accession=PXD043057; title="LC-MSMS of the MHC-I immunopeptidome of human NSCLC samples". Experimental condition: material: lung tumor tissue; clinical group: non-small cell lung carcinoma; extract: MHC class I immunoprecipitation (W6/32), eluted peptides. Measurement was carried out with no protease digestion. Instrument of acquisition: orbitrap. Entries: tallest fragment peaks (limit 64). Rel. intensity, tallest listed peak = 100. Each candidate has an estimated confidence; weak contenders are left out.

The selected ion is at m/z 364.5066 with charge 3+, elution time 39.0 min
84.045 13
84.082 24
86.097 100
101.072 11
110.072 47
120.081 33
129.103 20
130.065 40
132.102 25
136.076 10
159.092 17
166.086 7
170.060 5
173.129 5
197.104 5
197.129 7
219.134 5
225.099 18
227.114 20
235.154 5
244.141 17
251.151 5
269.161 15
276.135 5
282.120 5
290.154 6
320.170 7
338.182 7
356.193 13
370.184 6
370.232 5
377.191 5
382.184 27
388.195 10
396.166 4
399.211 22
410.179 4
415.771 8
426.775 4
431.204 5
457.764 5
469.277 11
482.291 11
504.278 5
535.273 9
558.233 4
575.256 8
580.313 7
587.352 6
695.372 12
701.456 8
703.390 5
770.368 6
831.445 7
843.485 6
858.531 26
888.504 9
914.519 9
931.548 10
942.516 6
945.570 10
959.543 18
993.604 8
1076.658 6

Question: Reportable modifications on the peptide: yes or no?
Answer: Modifications to report: none.

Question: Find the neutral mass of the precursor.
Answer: That works out to 1090.498 Da: (m/z − 1.00728) × 3.

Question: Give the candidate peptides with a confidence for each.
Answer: SRWSGSHQF - 0.99

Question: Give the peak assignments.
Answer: y1 at 166.09; y3 at 431.20; y5 at 575.26; b2 at 244.14; y2-H2O at 276.14; y5-NH3 at 558.23; b2-NH3 at 227.11; imm. Q-NH3 at 84.05; imm. Q at 101.07; imm. H at 110.07; imm. F at 120.08; imm. W at 159.09
Probably mixed in: QRNPEISHL/3 at m/z 365.20, with y1 at 132.10; y2 at 269.16; y3 at 356.19; b3 at 399.21; y4 at 469.28; y6 at 695.37